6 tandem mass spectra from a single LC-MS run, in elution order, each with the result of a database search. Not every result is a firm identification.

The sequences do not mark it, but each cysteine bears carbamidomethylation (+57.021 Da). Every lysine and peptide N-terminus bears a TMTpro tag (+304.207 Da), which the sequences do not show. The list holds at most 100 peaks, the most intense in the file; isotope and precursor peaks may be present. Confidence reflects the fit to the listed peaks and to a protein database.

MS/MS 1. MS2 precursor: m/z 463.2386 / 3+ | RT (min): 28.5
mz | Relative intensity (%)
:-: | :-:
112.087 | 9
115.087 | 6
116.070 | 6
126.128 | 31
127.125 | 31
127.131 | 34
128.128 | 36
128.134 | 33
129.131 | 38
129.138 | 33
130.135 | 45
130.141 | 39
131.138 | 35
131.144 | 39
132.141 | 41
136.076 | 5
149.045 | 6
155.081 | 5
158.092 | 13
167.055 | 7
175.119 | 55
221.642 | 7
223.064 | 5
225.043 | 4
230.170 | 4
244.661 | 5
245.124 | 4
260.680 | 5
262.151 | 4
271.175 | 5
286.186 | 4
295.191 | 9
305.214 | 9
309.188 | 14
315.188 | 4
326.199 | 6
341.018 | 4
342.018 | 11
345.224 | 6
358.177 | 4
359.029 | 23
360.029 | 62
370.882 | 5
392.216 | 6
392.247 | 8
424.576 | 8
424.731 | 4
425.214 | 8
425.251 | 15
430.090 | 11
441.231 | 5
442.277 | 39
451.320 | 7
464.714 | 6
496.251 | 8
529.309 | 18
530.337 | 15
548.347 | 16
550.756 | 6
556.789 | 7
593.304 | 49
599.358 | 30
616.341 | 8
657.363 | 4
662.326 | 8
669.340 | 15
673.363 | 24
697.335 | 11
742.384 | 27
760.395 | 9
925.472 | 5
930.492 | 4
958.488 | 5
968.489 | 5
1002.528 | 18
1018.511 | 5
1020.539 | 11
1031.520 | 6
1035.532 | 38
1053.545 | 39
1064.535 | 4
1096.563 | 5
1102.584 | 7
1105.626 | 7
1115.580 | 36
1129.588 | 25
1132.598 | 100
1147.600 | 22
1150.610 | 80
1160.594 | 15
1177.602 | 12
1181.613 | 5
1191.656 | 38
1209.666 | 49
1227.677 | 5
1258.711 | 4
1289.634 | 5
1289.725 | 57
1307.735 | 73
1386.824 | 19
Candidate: SRS[Phospho]GSSPGLR 0.99
Matched peaks:
mz,ion
175.119,y1
345.224,y3
442.277,y4
221.642,y4++
529.309,y5
616.341,y6
673.363,y7
392.247,b1
548.347,b2
358.177,b3++
550.756,b8++
158.092,y1-NH3
271.175,y2-NH3
425.251,y4-NH3
742.384,y8-H3PO4
530.337,b2-H2O
697.335,b3-H2O
309.188,b3-H3PO4++
424.731,b6-H3PO4++
1002.528,b8-H3PO4
112.087,immonium R-NH3
305.214,intact tag
126.128,reporter
127.125,reporter
127.131,reporter
128.128,reporter
128.134,reporter
129.131,reporter
129.138,reporter
130.135,reporter
130.141,reporter
131.138,reporter
131.144,reporter
132.141,reporter

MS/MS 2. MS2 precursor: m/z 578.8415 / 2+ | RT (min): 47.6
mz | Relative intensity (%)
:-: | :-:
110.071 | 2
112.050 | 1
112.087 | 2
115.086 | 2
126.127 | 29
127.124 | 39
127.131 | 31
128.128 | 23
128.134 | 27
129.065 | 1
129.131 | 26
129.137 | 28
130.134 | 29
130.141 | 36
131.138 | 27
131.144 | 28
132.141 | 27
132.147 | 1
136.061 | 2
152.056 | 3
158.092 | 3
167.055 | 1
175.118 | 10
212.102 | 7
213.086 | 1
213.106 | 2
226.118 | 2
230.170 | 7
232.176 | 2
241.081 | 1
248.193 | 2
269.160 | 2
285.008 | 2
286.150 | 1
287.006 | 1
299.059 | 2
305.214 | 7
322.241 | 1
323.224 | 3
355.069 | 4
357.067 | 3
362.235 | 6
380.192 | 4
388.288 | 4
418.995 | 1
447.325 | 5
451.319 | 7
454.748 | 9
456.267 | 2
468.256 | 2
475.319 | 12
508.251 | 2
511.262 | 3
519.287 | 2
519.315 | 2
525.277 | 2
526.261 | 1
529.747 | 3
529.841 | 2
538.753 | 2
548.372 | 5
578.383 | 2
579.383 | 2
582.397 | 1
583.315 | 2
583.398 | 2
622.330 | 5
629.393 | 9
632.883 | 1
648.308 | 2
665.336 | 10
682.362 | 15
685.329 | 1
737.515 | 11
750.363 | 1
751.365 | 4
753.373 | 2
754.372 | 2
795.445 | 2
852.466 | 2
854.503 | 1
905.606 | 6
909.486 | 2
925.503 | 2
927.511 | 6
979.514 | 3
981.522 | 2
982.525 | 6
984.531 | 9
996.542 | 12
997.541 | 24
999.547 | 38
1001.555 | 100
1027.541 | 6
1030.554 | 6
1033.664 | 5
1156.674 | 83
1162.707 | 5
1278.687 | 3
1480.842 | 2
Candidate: GLPGPQGAR 0.90
Matched peaks:
mz,ion
175.118,y1
682.362,y7
795.445,y8
362.235,b1
475.319,b2
629.393,b4
854.503,b6
158.092,y1-NH3
286.150,y3-NH3
511.262,y5-NH3
665.336,y7-NH3
447.325,a2
1156.674,p
112.087,immonium R-NH3
305.214,intact tag
126.127,reporter
127.124,reporter
127.131,reporter
128.128,reporter
128.134,reporter
129.131,reporter
129.137,reporter
130.134,reporter
130.141,reporter
131.138,reporter
131.144,reporter
132.141,reporter
132.147,reporter

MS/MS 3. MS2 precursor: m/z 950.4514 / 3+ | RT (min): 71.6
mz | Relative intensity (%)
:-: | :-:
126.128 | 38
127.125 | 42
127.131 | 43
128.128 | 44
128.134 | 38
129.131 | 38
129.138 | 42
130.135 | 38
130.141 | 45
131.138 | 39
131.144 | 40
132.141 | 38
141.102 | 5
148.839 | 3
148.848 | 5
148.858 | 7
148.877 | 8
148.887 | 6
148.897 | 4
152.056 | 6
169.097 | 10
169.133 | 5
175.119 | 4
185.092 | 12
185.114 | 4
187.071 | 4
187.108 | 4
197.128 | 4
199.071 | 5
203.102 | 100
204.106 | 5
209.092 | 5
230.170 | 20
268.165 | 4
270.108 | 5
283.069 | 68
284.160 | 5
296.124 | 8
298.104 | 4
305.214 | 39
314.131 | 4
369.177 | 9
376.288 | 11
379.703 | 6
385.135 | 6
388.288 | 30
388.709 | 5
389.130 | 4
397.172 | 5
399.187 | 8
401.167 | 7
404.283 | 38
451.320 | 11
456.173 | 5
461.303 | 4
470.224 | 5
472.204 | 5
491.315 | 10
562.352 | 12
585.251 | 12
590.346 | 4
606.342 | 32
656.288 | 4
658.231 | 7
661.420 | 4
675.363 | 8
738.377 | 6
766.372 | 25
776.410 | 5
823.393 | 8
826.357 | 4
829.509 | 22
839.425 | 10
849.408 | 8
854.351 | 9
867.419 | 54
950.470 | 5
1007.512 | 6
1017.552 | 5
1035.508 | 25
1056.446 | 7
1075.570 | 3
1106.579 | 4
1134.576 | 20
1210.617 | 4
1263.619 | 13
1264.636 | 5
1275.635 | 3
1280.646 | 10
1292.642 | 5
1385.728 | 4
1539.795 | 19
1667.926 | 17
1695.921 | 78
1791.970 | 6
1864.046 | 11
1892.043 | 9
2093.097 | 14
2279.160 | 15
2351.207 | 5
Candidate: VSDCTPAVEKPVSDADAS[Phospho]EPS 0.75; else VSDCTPAVEKPVS[Phospho]DADASEPS 0.20
Positional isomers that this scan does not fully resolve.
Matched peaks, taking the likeliest candidate:
mz,ion
203.102,y2
404.283,b1
491.315,b2
606.342,b3
766.372,b4
867.419,b5
1035.508,b7
1134.576,b8
1263.619,b9
1695.921,b10
1892.043,b12
2351.207,b17
185.092,y2-H2O
314.131,y3-H2O
401.167,y4-H3PO4
472.204,y5-H3PO4
1056.446,y11-H3PO4
849.408,b5-H2O
1210.617,b18-H3PO4++
376.288,a1
738.377,a4
839.425,a5
1007.512,a7
1106.579,a8
1667.926,a10
1864.046,a12
141.102,internal-PA-CO
169.097,internal-PA
169.133,internal-PV-CO
187.071,internal-DA
187.108,internal-VS
197.128,internal-PV
268.165,internal-PAV
284.160,internal-PVS
389.130,internal-SDAD
399.187,internal-PVSD
470.224,internal-PVSDA
562.352,internal-EK
585.251,internal-PVSDAD
661.420,internal-VEK
829.509,internal-PAVEK
305.214,intact tag
126.128,reporter
127.125,reporter
127.131,reporter
128.128,reporter
128.134,reporter
129.131,reporter
129.138,reporter
130.135,reporter
130.141,reporter
131.138,reporter
131.144,reporter
132.141,reporter
204.106,y2 M+1

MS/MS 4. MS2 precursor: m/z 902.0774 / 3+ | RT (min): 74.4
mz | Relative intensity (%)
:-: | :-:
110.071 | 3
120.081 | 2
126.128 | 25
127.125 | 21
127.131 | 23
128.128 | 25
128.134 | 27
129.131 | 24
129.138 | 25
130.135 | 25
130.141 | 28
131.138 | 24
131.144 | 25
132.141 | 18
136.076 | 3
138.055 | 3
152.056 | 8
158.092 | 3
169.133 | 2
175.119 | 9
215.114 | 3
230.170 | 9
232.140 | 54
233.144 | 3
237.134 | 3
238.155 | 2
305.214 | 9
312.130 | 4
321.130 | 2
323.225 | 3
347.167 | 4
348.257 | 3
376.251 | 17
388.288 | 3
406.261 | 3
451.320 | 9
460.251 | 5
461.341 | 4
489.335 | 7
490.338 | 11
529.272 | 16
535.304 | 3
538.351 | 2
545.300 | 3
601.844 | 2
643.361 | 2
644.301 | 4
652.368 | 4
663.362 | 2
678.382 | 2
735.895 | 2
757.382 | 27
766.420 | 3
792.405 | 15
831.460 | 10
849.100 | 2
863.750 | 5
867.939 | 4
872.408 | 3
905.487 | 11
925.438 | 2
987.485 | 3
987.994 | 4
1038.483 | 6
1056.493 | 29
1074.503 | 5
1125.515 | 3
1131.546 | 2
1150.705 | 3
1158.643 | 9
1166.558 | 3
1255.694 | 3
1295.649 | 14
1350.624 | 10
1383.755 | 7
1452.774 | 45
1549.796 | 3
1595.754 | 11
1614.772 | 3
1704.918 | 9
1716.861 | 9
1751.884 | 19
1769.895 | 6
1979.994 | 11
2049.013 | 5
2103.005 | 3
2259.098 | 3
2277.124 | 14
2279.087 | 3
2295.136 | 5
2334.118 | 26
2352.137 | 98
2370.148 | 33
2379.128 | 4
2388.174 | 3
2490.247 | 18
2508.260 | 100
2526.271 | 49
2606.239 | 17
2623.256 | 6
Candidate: TEQELPRPQS[Phospho]PSDLDS[Phospho]LDGR 0.98
Matched peaks:
mz,ion
175.119,y1
232.140,y2
347.167,y3
460.251,y4
406.261,b1
535.304,b2
663.362,b3
792.405,b4
905.487,b5
1158.643,b7
1255.694,b8
1383.755,b9
925.438,b13++
158.092,y1-NH3
215.114,y2-NH3
529.272,y5-H3PO4
644.301,y6-H3PO4
757.382,y7-H3PO4
872.408,y8-H3PO4
1056.493,y10-H3PO4
1452.774,b10-H3PO4
1751.884,b13-H3PO4
1979.994,b15-H3PO4
305.214,intact tag
126.128,reporter
127.125,reporter
127.131,reporter
128.128,reporter
128.134,reporter
129.131,reporter
129.138,reporter
130.135,reporter
130.141,reporter
131.138,reporter
131.144,reporter
132.141,reporter
233.144,y2 M+1

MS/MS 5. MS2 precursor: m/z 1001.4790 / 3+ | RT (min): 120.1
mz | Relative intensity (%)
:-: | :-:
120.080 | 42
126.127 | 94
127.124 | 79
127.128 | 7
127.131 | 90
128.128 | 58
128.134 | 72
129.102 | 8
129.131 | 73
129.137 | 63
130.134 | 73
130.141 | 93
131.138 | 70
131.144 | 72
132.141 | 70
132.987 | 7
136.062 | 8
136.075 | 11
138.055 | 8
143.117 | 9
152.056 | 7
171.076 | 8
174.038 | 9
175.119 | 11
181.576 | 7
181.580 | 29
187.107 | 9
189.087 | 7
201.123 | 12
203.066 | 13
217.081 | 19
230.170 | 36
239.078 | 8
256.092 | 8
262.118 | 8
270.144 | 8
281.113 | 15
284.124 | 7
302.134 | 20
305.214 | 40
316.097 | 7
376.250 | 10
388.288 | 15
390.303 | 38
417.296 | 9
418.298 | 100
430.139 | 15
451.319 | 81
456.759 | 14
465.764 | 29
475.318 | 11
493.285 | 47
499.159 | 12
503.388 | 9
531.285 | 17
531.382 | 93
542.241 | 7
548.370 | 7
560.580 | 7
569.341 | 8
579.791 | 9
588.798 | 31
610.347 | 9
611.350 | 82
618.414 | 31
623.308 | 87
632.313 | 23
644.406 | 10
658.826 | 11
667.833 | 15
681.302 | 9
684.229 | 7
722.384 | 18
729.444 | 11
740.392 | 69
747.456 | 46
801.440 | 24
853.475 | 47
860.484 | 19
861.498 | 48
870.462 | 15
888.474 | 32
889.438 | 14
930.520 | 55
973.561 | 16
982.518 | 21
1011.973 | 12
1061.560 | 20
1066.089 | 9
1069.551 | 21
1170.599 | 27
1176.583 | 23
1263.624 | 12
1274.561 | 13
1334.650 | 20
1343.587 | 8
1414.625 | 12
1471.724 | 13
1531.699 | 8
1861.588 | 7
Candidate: IISENS[Phospho]MDSAVSDVTSELECK 0.99
Matched peaks:
mz,ion
451.319,y1
611.350,y2
740.392,y3
853.475,y4
982.518,y5
1069.551,y6
1170.599,y7
1471.724,y10
418.298,b1
531.382,b2
618.414,b3
747.456,b4
861.498,b5
1274.561,b8
1531.699,b11
722.384,y3-H2O
729.444,b4-H2O
930.520,b6-H3PO4
1061.560,b7-H3PO4
1176.583,b8-H3PO4
1263.624,b9-H3PO4
1343.587,b9-H2O
1334.650,b10-H3PO4
1414.625,b10-H2O
390.303,a1
503.388,a2
171.076,internal-TS-H2O
187.107,internal-VS
189.087,internal-TS
201.123,internal-IS
203.066,internal-DS
217.081,internal-SE
284.124,internal-VSD-H2O
302.134,internal-VSD
305.214,intact tag
126.127,reporter
127.124,reporter
127.128,reporter
127.131,reporter
128.128,reporter
128.134,reporter
129.131,reporter
129.137,reporter
130.134,reporter
130.141,reporter
131.138,reporter
131.144,reporter
132.141,reporter

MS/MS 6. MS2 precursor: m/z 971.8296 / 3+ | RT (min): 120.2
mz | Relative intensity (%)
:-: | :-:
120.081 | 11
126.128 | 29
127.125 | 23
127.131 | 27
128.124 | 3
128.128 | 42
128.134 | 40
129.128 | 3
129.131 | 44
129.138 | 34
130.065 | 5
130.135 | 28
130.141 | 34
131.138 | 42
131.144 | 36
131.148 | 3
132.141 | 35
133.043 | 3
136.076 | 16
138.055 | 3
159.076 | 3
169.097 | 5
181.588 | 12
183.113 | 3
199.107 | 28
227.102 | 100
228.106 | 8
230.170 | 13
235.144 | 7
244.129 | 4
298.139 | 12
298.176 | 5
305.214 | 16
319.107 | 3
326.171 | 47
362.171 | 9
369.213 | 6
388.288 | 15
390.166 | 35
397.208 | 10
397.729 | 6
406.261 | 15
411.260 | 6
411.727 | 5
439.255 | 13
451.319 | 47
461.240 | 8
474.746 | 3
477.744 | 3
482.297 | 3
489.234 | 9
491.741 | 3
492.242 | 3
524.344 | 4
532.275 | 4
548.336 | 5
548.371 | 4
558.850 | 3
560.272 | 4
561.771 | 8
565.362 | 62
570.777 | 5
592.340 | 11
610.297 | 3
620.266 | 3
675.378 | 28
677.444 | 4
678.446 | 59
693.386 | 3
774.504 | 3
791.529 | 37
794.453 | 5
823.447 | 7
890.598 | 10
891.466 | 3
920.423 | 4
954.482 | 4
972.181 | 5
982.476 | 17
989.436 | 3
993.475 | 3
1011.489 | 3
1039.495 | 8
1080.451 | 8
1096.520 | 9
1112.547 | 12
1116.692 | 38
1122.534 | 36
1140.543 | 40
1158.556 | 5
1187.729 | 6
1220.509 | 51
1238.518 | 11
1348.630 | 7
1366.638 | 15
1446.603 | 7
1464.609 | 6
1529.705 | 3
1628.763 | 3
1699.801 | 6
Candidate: TWT[Phospho]FCGTPEYVAPEVILNK 0.99
Matched peaks:
mz,ion
451.319,y1
565.362,y2
678.446,y3
791.529,y4
890.598,y5
1116.692,y7
558.850,y7++
1187.729,y8
406.261,b1
592.340,b2
920.423,b4
1080.451,b5
1238.518,b7
1464.609,b9
548.336,y2-NH3
774.504,y4-NH3
675.378,b3-H3PO4
982.476,b5-H3PO4
1039.495,b6-H3PO4
1140.543,b7-H3PO4
1220.509,b7-H2O
1366.638,b9-H3PO4
1446.603,b9-H2O
1529.705,b10-H3PO4
1628.763,b11-H3PO4
1699.801,b12-H3PO4
159.076,internal-GT
169.097,internal-AP
199.107,internal-TP
227.102,internal-PE
298.139,internal-APE
319.107,internal-CGT
326.171,internal-PEV
390.166,internal-PEY
397.208,internal-VAPE
439.255,internal-PEVI
489.234,internal-PEYV
560.272,internal-PEYVA
120.081,immonium F
133.043,immonium C(cam)
136.076,immonium Y
305.214,intact tag
126.128,reporter
127.125,reporter
127.131,reporter
128.124,reporter
128.128,reporter
128.134,reporter
129.128,reporter
129.131,reporter
129.138,reporter
130.135,reporter
130.141,reporter
131.138,reporter
131.144,reporter
131.148,reporter
132.141,reporter
228.106,internal-PE M+1

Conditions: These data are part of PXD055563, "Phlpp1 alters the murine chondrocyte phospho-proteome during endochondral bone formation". The material is from Mus musculus. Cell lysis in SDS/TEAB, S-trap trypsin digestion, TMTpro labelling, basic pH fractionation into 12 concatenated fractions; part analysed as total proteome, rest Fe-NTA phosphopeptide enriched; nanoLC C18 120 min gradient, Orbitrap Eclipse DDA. Conditions of this sample: material: chondrocytes; extract: phosphopeptide enriched (Fe-NTA); fraction: 03. The enzyme used for digestion was trypsin.